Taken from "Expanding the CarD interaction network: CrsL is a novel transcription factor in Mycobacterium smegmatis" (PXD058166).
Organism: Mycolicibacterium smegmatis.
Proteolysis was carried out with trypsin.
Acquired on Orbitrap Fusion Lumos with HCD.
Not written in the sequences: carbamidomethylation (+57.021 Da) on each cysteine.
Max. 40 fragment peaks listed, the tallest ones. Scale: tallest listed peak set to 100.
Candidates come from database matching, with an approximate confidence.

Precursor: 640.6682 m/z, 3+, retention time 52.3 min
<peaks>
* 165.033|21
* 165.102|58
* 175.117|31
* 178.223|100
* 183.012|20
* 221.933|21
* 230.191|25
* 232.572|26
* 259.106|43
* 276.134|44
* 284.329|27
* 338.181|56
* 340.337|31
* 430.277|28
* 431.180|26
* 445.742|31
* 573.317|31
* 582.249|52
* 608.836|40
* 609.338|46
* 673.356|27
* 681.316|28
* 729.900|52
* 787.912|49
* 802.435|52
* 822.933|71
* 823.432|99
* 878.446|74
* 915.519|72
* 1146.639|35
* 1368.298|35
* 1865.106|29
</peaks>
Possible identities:
#1 FQADLEAMVLEKDAALR (confidence 99%)
Precursor mass error: +0.3 ppm | Explained intensity: 51% | Cleavages seen: 9 of 16
Matched peaks:
175.12	y1
430.28	y4
802.44	y7
915.52	y8
573.32	y10²⁺
608.84	y11²⁺
673.36	y12²⁺
729.90	y13²⁺
822.93	y15²⁺
276.13	b2
878.45	y16-NH3²⁺
259.11	b2-NH3
609.34	y11²⁺ 13C
823.43	y15²⁺ 13C